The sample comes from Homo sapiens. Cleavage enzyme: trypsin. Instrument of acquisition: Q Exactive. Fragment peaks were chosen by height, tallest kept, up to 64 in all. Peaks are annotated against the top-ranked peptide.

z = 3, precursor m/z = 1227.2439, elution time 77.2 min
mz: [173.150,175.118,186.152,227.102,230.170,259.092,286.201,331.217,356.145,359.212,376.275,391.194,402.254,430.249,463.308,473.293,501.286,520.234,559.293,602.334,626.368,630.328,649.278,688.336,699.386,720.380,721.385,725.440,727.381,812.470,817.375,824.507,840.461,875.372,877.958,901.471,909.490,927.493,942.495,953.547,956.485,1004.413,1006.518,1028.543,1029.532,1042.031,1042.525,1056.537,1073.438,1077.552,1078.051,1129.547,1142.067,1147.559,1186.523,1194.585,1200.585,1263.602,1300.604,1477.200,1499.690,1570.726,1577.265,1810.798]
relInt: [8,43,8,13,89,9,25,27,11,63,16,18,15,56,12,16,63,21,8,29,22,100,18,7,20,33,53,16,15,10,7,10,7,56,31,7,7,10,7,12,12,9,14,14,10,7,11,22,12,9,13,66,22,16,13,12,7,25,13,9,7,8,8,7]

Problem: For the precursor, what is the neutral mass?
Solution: M = (m/z − 1.00728) × 3 = 3678.710 Da.

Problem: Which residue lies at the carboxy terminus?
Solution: Arginine, symbol R.

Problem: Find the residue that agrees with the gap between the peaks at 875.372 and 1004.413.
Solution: The interval measures 129.041 and matches glutamate (E), residue mass 129.043.

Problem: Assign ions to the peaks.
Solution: 175.12 is y1; 391.19 is y3; 520.23 is y4; 649.28 is y5; 875.37 is y7; 1004.41 is y8; 359.21 is b1; 430.25 is b2; 501.29 is b3; 630.33 is b4; 727.38 is b5; 840.46 is b6; 927.49 is b7; 1056.54 is b8; 877.96 is b12++; 1006.52 is b14++; 1042.03 is b15++; 1077.55 is b16++; 1142.07 is b17++; 1073.44 is y9-H3PO4; 1186.52 is y10-H3PO4; 1499.69 is y13-H3PO4; 1570.73 is y14-H3PO4; 1263.60 is y20-H3PO4++; 909.49 is b7-H2O; 331.22 is a1; 402.25 is a2; 473.29 is a3; 602.33 is a4; 699.39 is a5; 812.47 is a6; 1028.54 is a8; 1194.59 is precursor-H3PO4+++; 227.10 is internal EP; 259.09 is internal EE; 356.15 is internal EPE; 956.49 is internal PK(tmt)EDQE; 230.17 is whole tag; 1042.53 is b15++ iso1; 1078.05 is b16++ iso1

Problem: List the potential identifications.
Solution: (tmt)-EAAEPLSEPK(tmt)EDQEAAELLS(ph)EPEEESER
Posterior probability: 0.99
Lower-ranked matches: nothing close

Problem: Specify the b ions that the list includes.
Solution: b1, b2, b3, b4, b5, b6, b7, b8, b12, b14, b15, b16 and b17.